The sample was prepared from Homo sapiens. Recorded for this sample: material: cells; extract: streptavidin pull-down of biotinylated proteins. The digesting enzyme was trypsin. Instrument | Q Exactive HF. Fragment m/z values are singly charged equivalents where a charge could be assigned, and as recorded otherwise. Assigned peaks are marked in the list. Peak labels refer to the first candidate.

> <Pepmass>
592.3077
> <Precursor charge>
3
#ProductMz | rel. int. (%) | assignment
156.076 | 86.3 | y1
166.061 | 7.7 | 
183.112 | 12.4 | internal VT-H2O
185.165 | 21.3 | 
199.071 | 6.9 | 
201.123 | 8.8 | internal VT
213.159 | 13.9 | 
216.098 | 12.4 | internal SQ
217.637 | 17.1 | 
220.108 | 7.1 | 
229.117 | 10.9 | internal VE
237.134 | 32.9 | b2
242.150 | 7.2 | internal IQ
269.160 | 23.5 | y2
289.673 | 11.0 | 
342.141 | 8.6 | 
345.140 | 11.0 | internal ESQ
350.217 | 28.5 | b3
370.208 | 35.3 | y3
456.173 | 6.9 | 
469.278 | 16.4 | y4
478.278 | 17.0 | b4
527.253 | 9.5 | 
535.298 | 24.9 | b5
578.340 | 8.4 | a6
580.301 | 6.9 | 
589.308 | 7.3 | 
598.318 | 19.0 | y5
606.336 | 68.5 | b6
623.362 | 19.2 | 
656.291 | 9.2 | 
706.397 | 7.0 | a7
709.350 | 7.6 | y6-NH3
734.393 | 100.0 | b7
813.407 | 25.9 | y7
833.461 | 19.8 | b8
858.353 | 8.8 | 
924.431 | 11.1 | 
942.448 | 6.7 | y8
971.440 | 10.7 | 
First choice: VHIQGAQVESQEVTIH
Conf.: very strong, 99%
Could also be: -
Mods: none
Molecular formula: C76H123N23O26
Calculated monoisotopic mass: 1773.9010 Da
Precursor error: +0.2 ppm
Explained intensity: 76%
Bonds covered: 13 of 15
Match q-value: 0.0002
Source protein: Protein AHNAK2 (AHNAK2, Q8IVF2)
Location: 5465-5480
Observed mass: 1773.901 Da
Peptide ends: one end was not made by the enzyme